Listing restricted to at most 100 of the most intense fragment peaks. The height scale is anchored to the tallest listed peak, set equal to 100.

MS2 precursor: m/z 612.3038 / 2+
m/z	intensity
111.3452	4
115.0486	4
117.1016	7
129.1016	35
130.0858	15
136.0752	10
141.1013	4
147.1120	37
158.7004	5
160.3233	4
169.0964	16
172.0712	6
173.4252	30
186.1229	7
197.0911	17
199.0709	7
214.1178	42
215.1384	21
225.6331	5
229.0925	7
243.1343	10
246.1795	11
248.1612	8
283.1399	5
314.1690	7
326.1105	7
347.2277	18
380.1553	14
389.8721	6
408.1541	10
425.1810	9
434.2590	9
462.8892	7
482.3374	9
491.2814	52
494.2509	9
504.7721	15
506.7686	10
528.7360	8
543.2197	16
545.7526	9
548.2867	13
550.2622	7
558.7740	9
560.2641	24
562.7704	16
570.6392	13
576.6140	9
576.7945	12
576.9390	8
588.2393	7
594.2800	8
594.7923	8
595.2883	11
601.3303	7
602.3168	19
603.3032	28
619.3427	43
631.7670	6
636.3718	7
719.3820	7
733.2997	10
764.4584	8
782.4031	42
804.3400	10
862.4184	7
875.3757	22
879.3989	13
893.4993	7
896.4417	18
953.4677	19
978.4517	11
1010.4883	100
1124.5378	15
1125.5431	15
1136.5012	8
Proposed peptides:
  VNGGNYQGSSIK, 99%
Modifications: none | Precursor error: -1.0 ppm | Matched intensity: 54% | Bond coverage: 10 of 11 | Measured neutral mass: 1222.593 Da
Fragment annotation: GG internal (115.0486) | y1-H2O (129.1016) | y1-NH3 (130.0858) | imm Y (136.0752) | y1 (147.1120) | NG internal (172.0712) | a2 (186.1229) | b2-NH3 (197.0911) | b2 (214.1178) | NGG internal (229.0925) | y3 (347.2277) | b5-NH3 (425.1810) | y4 (434.2590) | y5 (491.2814) | y11²⁺ (562.7704) | b6-NH3 (588.2393) | y6-H2O (601.3303) | y6-NH3 (602.3168) | p-H2O²⁺ (603.3032) | y6 (619.3427) | y7 (782.4031) | y8 (896.4417) | y9 (953.4677) | y10 (1010.4883) | y11 (1124.5378) | y11+i (1125.5431)

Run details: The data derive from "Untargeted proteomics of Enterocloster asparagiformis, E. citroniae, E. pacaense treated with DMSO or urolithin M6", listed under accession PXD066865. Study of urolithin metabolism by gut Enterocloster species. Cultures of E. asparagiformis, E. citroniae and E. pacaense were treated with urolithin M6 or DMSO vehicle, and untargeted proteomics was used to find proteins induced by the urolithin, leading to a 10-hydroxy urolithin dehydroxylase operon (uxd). Anaerobic cultures treated 4 h with 50 µM urolithin M6 or DMSO; cells pelleted, PBS-washed, sonicated in Tris/NaCl lysis buffer with protease inhibitors; soluble proteins analysed by untargeted LC-MS/MS on an Orbitrap Fusion. Sample details: material: cell lysate; treatment: vehicle (DMSO); time: 4 h. The protease here was trypsin. The mass spectrometer used for acquisition was Orbitrap Fusion.